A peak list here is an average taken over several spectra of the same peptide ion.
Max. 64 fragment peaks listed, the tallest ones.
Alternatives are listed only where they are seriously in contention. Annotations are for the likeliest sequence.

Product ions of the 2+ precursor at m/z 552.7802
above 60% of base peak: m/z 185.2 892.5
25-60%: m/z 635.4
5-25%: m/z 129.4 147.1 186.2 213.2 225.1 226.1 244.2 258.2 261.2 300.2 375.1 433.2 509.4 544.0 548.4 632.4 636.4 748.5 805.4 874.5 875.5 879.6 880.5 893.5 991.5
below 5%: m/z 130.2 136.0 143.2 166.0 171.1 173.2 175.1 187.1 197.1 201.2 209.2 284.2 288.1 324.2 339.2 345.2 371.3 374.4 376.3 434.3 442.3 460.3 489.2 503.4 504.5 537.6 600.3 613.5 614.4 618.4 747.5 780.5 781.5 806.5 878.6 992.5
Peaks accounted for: [(892.5, "y9"), (185.2, "a2"), (635.4, "y6"), (213.2, "b2"), (893.5, "y9+i"), (433.2, "y4"), (261.2, "y2"), (805.4, "y8"), (548.4, "y5"), (748.5, "y7"), (874.5, "y9-H2O"), (244.2, "y2-NH3"), (991.5, "y10"), (636.4, "y6+i"), (147.1, "y1"), (300.2, "b3"), (434.3, "y4+i"), (806.5, "y8+i"), (618.4, "y6-NH3"), (442.3, "a5"), (339.2, "b4-H2O"), (992.5, "y10+i")]
Best match: LVSGLSDGDNK - very high, 99%
PTMs: none
Monoisotopic mass: 1103.5459 Da
Explained intensity: 67%
Order taken from the database: G8-D9

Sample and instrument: Organism: Zea mays. Ion dissociation was performed by HCD. Fragments were measured at unit resolution, so match them within 0.5 m/z.